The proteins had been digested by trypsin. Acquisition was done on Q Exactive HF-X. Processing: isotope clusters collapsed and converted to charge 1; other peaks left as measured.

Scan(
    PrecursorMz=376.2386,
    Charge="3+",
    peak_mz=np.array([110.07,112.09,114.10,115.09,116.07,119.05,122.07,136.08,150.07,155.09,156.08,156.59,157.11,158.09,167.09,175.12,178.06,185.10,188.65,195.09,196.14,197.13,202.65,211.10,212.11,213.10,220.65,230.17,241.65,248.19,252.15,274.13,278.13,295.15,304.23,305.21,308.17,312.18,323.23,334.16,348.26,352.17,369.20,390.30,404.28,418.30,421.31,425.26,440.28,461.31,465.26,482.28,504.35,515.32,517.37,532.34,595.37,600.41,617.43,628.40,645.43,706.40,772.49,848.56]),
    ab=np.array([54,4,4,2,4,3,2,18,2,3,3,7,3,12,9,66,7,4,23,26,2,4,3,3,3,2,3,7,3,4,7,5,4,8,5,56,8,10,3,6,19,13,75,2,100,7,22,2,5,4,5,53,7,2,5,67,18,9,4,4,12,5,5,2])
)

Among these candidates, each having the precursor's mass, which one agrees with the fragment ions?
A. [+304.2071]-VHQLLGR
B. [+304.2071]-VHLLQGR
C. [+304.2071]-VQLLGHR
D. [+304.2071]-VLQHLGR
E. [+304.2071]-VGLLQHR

[+304.2071]-VQLLGHR, option C. Matched ions (b and y): 2 for A, 2 for B, 11 for C, 6 for D and 5 for E.

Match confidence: 98%
Labelled peaks: 110.07 immonium H, 112.09 immonium R-NH3, 156.59 y2²⁺, 157.11 y1-H2O, 158.09 y1-NH3, 167.09 internal GH-CO, 175.12 y1, 185.10 y3²⁺, 195.09 internal GH, 241.65 y4²⁺, 295.15 y2-NH3, 305.21 intact tag, 312.18 y2, 352.17 y3-NH3, 369.20 y3, 404.28 b1, 465.26 y4-NH3, 482.28 y4, 504.35 a2, 515.32 b2-NH3, 532.34 b2, 595.37 y5, 617.43 a3, 628.40 b3-NH3, 645.43 b3, 706.40 y6-NH3